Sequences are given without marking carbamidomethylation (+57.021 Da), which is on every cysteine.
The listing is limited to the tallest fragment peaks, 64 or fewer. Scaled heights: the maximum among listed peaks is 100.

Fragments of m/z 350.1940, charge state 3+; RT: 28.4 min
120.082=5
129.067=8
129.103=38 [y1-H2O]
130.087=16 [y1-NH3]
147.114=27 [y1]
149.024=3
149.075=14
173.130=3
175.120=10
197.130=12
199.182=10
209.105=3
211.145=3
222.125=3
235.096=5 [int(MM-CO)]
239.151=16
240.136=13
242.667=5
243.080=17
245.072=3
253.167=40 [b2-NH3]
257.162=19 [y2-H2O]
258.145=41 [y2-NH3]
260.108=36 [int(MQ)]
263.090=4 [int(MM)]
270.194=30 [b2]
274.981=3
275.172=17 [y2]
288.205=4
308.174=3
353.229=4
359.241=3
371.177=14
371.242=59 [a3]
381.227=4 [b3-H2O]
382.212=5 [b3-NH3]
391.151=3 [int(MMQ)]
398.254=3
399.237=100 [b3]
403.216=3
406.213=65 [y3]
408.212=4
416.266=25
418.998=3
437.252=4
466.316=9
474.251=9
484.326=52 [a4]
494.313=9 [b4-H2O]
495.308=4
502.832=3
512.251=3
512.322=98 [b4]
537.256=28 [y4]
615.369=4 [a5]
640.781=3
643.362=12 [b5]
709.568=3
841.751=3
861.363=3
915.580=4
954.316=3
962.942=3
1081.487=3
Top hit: LREIMMQK
Estimated confidence: 0.99
Calculated monoisotopic mass: 1047.5569 Da
Error: +3.1 ppm
Backbone bonds with an ion: 6 of 7
Protein: Protein phosphatase Slingshot homolog 2 (SSH2, Q76I76)
Taxon: Homo sapiens
Measured neutral mass: 1047.560 Da
Residues the ladder does not order: L1-R2

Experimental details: Material from Homo sapiens was analysed. The enzyme used for digestion was trypsin. Fragmentation type: HCD.